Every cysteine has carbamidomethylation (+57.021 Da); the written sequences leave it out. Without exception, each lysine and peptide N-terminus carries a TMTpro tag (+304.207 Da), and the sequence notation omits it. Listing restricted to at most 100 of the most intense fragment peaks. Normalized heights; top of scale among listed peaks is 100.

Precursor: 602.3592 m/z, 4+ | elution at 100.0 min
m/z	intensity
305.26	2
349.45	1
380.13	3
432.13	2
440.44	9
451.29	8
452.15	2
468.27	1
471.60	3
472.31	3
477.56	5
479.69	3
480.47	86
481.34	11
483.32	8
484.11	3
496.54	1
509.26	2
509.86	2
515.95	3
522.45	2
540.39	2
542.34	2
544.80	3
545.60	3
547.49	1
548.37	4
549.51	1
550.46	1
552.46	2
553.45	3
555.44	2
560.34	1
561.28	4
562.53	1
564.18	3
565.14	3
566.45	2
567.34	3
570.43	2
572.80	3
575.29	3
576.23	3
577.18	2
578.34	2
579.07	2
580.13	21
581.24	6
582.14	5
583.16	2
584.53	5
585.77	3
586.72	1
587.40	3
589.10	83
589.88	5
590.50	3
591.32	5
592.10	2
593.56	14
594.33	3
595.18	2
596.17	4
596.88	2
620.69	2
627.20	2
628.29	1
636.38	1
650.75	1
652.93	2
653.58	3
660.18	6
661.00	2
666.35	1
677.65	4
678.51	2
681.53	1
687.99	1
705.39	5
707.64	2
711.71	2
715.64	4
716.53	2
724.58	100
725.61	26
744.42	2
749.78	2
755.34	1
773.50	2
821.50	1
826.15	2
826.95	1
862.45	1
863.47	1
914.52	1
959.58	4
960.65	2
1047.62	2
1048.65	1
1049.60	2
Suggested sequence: LPSLGNKEPPGQEK
Assignment confidence: 98%
Other contenders: -
Modifications: only the fixed ones | Monoisotopic mass: 2405.4100 Da | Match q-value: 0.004 | From protein: Cystine/glutamate transporter (SLC7A11, Q9UPY5) | Residues the ladder does not order: L1-K7, P9-Q12
Annotated peaks: y1 at 451.29 | y1+i at 452.15 | y6^2 at 480.47 | y7^2 at 544.80 | y2 at 580.13 | y2+i at 581.24 | b8^2 at 724.58 | y6 at 959.58 | y6+i at 960.65

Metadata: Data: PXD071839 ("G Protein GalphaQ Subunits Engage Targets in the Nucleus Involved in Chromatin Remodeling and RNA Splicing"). This sample is of Homo sapiens origin. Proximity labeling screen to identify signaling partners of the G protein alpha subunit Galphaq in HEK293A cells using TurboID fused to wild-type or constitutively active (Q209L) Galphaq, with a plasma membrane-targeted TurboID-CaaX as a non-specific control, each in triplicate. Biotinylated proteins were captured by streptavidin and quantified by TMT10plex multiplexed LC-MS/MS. Experimental condition: strain: HEK293A; material: cells; extract: streptavidin pulldown of biotinylated proteins; multiplexed conditions: Galphaq(Q209L)-TurboID, Galphaq(wild type)-TurboID, TurboID-CaaX control. Digested with trypsin. Fragment spectra were generated by CID and measured on Orbitrap Fusion. Fragment m/z values are accurate only to about 0.5.